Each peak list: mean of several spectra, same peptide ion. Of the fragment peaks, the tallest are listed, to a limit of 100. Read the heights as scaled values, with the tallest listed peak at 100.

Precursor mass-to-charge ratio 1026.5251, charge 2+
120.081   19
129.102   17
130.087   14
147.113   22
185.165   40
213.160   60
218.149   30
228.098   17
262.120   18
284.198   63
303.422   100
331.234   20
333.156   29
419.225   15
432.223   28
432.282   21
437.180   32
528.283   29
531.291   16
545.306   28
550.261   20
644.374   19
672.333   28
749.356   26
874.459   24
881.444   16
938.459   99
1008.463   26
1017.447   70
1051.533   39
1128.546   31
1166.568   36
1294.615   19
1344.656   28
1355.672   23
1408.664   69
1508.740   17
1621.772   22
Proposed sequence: VIAFNVNQDIGSSM(ox)QTLAK
Probability: 99%
Theoretical neutral mass: 2051.0357 Da
Order not shown by the fragments: V1-I2, S12-Q15
Fragment ions: 938.459 -> y9, 1408.664 -> y13, 284.198 -> b3, 213.160 -> b2, 185.165 -> a2, 1051.533 -> y10, 1166.568 -> y11, 218.149 -> y2, 333.156 -> int AFN, 528.283 -> b5-NH3, 432.223 -> int AFNV, 1344.656 -> y13-CH4SO, 545.306 -> b5, 874.459 -> y9-CH4SO, 1621.772 -> y15, 147.113 -> y1, 432.282 -> y4, 331.234 -> y3, 1294.615 -> y12, 644.374 -> b6, 120.081 -> immonium F, 262.120 -> int FN, 129.102 -> y1-H2O, 881.444 -> y8, 130.087 -> y1-NH3

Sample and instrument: Species: Escherichia coli. The experiment used HCD for fragmentation.